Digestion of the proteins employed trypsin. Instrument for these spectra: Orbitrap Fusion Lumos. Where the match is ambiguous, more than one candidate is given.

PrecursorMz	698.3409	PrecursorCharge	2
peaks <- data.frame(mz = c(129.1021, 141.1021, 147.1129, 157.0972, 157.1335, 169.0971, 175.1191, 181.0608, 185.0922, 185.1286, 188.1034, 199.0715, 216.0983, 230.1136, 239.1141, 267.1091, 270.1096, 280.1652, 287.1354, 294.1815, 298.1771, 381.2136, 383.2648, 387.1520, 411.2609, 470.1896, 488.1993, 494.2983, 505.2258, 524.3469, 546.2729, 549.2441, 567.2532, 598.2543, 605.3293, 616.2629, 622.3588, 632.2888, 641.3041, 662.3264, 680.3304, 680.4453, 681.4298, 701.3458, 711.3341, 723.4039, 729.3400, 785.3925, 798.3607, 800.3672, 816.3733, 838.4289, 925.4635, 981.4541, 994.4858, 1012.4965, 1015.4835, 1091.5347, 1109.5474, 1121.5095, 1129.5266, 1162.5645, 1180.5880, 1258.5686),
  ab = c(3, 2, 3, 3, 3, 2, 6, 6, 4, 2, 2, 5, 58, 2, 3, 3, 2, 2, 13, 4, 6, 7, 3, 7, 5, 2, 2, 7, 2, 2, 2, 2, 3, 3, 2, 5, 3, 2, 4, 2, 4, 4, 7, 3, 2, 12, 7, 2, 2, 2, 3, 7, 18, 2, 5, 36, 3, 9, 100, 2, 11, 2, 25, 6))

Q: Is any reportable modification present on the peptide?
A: No.

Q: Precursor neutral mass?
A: 1394.667 Da, the result of (m/z minus 1.00728) times 2.

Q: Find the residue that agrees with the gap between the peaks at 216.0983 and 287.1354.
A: A difference of 71.0371 is observed; it matches alanine (A), residue mass 71.0371.

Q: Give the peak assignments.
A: 147.11 is y1 | 294.18 is y2 | 381.21 is y3 | 494.30 is y4 | 622.36 is y5 | 723.40 is y6 | 838.43 is y7 | 925.46 is y8 | 1012.50 is y9 | 1109.55 is y10 | 1180.59 is y11 | 216.10 is b2 | 287.14 is b3 | 129.10 is y1-H2O | 605.33 is y5-NH3 | 994.49 is y9-H2O | 1091.53 is y10-H2O | 546.27 is y10-H2O(2+) | 1162.56 is y11-H2O | 199.07 is b2-NH3 | 270.11 is b3-NH3 | 188.10 is a2 | 141.10 is int. AP-CO | 157.10 is int. PS-CO | 169.10 is int. AP | 185.09 is int. PS | 230.11 is int. TQ | 387.15 is int. PSSD | 488.20 is int. PSSDT

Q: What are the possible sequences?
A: SQAPSSDTQLSFK
Match probability: 99%

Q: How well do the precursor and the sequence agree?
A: The deviation from the calculated m/z of 698.3412 is -0.4 ppm.

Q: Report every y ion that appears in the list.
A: y1, y2, y3, y4, y5, y6, y7, y8, y9, y10 and y11.